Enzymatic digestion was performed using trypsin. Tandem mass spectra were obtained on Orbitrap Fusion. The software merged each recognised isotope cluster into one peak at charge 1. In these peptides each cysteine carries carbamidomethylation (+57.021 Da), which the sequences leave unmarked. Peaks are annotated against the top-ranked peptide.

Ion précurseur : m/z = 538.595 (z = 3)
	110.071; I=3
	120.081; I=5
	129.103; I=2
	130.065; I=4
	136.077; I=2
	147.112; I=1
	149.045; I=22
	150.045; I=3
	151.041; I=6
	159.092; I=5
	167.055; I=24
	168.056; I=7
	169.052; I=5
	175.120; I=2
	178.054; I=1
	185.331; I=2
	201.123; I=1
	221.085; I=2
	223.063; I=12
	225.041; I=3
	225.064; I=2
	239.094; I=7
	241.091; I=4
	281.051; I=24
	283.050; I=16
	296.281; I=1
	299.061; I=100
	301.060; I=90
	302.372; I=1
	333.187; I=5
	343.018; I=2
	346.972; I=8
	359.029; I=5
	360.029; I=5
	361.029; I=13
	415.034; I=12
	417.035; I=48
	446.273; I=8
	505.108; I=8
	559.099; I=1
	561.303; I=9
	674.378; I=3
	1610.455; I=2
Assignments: y(1) = 175.120 | y(3) = 333.187 | y(4) = 446.273 | y(5) = 561.303 | y(6) = 674.378 | imm. H = 110.071 | imm. F = 120.081 | imm. W = 159.092
Rank 1: APAHFDDWLDIGTR, probability 90%
Explained intensity: 8%; Cleavages seen: 5 of 13; Residues the ladder does not order: A1-W8, G12-T13